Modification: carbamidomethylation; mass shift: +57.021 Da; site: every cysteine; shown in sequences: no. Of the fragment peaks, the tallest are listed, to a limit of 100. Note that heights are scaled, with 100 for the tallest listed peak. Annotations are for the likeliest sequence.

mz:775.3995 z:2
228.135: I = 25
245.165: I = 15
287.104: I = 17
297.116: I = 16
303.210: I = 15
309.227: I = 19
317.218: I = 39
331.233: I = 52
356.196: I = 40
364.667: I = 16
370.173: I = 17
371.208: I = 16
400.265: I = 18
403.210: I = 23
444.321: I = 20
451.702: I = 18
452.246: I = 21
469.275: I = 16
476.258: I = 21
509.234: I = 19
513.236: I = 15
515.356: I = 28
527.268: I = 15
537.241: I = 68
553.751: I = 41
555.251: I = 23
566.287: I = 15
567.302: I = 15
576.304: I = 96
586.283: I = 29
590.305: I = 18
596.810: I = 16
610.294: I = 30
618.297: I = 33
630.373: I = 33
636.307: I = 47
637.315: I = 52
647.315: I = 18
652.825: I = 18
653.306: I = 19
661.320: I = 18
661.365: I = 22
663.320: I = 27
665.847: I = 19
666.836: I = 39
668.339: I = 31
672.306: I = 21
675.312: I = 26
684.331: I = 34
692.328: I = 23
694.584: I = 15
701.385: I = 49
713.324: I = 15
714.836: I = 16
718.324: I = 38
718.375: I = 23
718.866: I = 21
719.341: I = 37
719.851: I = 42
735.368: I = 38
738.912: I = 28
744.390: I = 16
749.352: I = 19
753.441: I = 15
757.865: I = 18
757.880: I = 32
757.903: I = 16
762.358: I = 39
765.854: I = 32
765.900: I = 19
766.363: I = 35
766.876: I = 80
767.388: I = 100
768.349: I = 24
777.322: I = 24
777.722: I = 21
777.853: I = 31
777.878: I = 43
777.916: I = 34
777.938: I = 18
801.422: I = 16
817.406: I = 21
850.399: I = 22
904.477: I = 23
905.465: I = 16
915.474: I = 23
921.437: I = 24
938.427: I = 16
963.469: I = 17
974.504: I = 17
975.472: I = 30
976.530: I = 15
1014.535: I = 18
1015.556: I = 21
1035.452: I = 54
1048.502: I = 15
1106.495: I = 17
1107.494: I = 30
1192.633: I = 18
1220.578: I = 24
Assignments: -
Interpretation: unidentified
Neutral mass: 1548.784 Da

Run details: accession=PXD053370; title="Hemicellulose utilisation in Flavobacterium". Biological source: Flavobacterium sp. F52. Sample conditions: strain: DSM2064 (UW101); material: whole cells; medium: minimal A medium with xyloglucan. Proteins were cut into peptides with trypsin. What were the spectra measured on? Orbitrap Fusion.